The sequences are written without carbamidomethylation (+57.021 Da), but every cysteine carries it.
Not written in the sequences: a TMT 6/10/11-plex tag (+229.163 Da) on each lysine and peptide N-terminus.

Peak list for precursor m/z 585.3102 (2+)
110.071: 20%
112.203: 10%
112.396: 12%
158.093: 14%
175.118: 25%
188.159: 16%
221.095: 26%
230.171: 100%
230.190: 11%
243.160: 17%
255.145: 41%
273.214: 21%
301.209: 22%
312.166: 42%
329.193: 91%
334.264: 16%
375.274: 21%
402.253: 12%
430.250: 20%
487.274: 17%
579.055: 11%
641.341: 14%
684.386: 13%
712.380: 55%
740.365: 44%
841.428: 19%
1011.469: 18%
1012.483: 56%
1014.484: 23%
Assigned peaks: intact tag = 230.171, y3 = 329.193, b6 = 712.380, y8 = 740.365, y3-NH3 = 312.166, y2-NH3 = 255.145, y1 = 175.118, b1 = 301.209, a1 = 273.214, b2 = 430.250, b7 = 841.428, b3 = 487.274, y1-NH3 = 158.093, b5 = 641.341, a6 = 684.386, a2 = 402.253
Peptide: AEGPGAEGPR
Confidence in the match: firm, 99%
Molecular formula: C46[13C]4H81N14[15N]O17 | Theoretical neutral mass: 1168.6039 Da | Mass error: +1.6 ppm | Matched intensity: 68% | Protein match: Transcription intermediary factor 1-beta (TRIM28, Q13263) | Location: 582-591 | Species: Homo sapiens | Observed mass: 1168.606 Da | Specificity: one end was not made by the enzyme

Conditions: Source organism: Homo sapiens. Experimental condition: material: lysate mix of HEK293, K-562, HepG2 cells and placenta; method: kinobeads pull-down, TMT labelled. The protease used was trypsin.